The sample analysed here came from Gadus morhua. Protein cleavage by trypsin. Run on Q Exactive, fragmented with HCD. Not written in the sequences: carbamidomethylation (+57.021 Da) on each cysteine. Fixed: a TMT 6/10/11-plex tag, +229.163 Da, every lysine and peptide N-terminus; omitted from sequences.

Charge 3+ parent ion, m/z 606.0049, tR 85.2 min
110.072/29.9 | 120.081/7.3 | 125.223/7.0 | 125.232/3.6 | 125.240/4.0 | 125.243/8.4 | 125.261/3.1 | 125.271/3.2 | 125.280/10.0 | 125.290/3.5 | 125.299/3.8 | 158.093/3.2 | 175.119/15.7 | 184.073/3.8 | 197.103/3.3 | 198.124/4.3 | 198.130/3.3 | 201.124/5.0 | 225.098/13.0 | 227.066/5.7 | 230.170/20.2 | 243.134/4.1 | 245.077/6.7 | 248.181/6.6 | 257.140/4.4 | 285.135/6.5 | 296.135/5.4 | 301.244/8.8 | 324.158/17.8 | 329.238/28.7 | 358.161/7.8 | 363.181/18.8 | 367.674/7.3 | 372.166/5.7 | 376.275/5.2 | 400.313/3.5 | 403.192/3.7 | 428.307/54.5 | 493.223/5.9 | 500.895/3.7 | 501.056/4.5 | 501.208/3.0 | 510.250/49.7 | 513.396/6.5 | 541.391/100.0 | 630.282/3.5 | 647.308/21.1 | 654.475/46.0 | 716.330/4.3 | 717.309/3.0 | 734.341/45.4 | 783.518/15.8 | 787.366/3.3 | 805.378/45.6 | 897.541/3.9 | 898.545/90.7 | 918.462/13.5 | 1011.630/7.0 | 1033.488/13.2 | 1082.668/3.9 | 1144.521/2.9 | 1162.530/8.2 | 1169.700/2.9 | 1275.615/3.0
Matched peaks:
- imm(H), 110.072
- imm(F), 120.081
- y1-NH3, 158.093
- y1, 175.119
- SH-CO internal, 197.103
- SH internal, 225.098
- ED-H2O internal, 227.066
- cleaved tag, 230.170
- LE internal, 243.134
- ED internal, 245.077
- HF-CO internal, 257.140
- HF internal, 285.135
- ASH internal, 296.135
- a1, 301.244
- y5^2, 324.158
- b1, 329.238
- LED internal, 358.161
- y3, 363.181
- y6^2, 367.674
- SHF internal, 372.166
- a2, 400.313
- y7^2, 403.192
- b2, 428.307
- y4-NH3, 493.223
- y4, 510.250
- a3, 513.396
- b3, 541.391
- y5-NH3, 630.282
- y5, 647.308
- b4, 654.475
- y6-H2O, 716.330
- y6-NH3, 717.309
- y6, 734.341
- b5, 783.518
- y7-H2O, 787.366
- y7, 805.378
- b6, 898.545
- y8, 918.462
- b7, 1011.630
- y9, 1033.488
- b8, 1082.668
- y10-H2O, 1144.521
- y10, 1162.530
- b9, 1169.700
- y11, 1275.615
Peptide: VVLLEDLASHFGMR, 99%
Chemical formula: C79[13C]4H135N20[15N]O22S
Theoretical neutral mass: 1814.9916 Da
Mass error: +0.7 ppm
Intensity explained: 90%
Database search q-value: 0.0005